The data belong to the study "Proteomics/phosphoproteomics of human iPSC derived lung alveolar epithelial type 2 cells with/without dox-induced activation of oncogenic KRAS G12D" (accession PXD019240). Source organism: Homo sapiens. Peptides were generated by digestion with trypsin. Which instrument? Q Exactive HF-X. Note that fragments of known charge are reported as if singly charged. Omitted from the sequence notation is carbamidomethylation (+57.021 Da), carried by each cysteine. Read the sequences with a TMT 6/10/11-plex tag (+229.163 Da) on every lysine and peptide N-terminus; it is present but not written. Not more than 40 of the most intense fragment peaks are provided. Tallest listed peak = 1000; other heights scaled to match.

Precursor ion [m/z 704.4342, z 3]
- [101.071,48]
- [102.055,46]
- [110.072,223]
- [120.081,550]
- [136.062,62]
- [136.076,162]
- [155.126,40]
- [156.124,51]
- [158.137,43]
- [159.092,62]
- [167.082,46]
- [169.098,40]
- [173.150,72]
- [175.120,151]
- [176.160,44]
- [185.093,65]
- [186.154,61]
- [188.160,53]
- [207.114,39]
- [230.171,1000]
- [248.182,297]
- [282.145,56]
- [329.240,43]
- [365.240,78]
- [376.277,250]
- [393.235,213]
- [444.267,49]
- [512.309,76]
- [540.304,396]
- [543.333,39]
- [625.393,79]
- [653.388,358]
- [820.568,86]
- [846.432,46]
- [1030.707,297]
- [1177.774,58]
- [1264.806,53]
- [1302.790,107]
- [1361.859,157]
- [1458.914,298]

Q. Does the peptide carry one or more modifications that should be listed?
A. No, nothing to report.

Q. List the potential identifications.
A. YFLPPSFPISKK - 99%

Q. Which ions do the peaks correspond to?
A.
m/z 120.081: F immonium
m/z 136.076: Y immonium
m/z 167.082: int PS-18
m/z 185.093: int PS
m/z 230.171: tag ion
m/z 282.145: int PPS
m/z 365.240: a1
m/z 376.277: y1
m/z 393.235: b1
m/z 512.309: a2
m/z 540.304: b2
m/z 625.393: a3
m/z 653.388: b3
m/z 820.568: y3
m/z 1030.707: y5
m/z 1177.774: y6
m/z 1264.806: y7
m/z 1361.859: y8
m/z 1458.914: y9

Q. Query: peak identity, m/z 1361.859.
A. m/z 1361.859 corresponds to y8, i.e. the last 8 residues (PSFPISKK), charge 1+.

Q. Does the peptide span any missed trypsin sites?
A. Yes; the enzyme missed 1, after K11.